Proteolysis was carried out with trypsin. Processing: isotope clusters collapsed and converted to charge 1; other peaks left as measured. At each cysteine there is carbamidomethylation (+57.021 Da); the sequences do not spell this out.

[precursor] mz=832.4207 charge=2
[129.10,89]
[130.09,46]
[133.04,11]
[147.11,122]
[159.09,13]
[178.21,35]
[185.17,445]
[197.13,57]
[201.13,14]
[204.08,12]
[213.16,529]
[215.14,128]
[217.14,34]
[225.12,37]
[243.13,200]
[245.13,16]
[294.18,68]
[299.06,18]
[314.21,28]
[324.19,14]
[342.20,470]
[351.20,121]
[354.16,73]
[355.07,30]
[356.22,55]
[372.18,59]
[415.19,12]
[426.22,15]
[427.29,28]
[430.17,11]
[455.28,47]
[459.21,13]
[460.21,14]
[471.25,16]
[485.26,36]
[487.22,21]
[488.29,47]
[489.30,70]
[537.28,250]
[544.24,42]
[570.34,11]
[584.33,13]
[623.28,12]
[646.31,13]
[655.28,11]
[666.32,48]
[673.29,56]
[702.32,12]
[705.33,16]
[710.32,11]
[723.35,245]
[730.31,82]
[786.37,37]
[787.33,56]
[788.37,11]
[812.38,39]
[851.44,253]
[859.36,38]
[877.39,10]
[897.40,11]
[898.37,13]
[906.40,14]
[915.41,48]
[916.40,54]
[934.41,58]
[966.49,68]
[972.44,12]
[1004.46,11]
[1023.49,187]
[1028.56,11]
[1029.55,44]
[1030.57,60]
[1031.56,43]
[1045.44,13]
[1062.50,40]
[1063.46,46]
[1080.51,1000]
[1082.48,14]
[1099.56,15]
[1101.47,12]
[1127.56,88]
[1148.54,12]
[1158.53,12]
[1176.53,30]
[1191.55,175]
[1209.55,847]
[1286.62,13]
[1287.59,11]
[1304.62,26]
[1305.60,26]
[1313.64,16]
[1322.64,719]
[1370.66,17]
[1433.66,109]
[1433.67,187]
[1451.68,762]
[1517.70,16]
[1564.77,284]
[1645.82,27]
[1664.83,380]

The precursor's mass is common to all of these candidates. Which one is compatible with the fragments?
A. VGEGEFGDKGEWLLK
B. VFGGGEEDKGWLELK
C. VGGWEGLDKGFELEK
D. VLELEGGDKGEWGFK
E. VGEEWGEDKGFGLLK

D, i.e. VLELEGGDKGEWGFK.

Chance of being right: 0.99
Marked peaks: 129.10 (y1-H2O); 130.09 (y1-NH3); 147.11 (y1); 159.09 (immonium W); 185.17 (a2); 213.16 (b2); 215.14 (int. LE-CO); 225.12 (int. LE-H2O); 243.13 (int. LE); 294.18 (y2); 314.21 (a3); 324.19 (b3-H2O); 342.20 (b3); 351.20 (y3); 356.22 (int. LEL); 426.22 (y7^2); 427.29 (a4); 430.17 (int. GEWG); 455.28 (b4); 485.26 (int. LELE); 537.28 (y4); 584.33 (b5); 666.32 (y5); 705.33 (y6-H2O); 723.35 (y6); 851.44 (y7); 1023.49 (y9); 1062.50 (y10-H2O); 1080.51 (y10); 1099.56 (a11); 1127.56 (b11); 1191.55 (y11-H2O); 1209.55 (y11); 1304.62 (y12-H2O); 1313.64 (b12); 1322.64 (y12); 1370.66 (b13); 1433.67 (y13-H2O); 1451.68 (y13); 1564.77 (y14)